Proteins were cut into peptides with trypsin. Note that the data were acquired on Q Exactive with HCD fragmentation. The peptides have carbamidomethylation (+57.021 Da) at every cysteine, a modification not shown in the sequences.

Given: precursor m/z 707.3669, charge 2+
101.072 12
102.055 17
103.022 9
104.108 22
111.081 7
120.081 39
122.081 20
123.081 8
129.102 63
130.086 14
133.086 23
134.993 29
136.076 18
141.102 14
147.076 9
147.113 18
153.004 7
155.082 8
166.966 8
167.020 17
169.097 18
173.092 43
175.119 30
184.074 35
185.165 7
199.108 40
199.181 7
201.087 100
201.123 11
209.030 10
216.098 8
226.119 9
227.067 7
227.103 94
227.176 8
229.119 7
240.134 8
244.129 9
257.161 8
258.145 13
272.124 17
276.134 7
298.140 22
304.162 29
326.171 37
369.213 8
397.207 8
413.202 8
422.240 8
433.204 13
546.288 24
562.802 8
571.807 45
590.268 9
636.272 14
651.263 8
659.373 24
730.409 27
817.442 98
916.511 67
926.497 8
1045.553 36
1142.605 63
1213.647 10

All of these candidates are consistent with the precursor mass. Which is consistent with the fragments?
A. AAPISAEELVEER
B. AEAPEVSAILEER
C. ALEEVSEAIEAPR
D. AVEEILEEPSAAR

Final answer: B, AEAPEVSAILEER. Matched fragment ions of the b and y series: 4 for A, 14 for B, 1 for C and 1 for D.

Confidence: confident
Annotation: 102.06 immonium E, 141.10 internal AP-CO, 169.10 internal AP, 173.09 a2, 175.12 y1, 199.11 internal PE-CO, 199.18 internal IL-CO, 201.09 b2, 201.12 internal EV-CO, 227.10 internal PE, 227.18 internal IL, 229.12 internal EV, 240.13 internal VSA-H2O, 244.13 a3, 258.15 internal VSA, 272.12 b3, 298.14 internal EAP, 304.16 y2, 326.17 internal PEV, 397.21 internal APEV, 413.20 internal PEVS, 433.20 y3, 546.29 y4, 562.80 y10-H2O++, 571.81 y10++, 659.37 y5, 730.41 y6, 817.44 y7, 916.51 y8, 1045.55 y9, 1142.61 y10, 1213.65 y11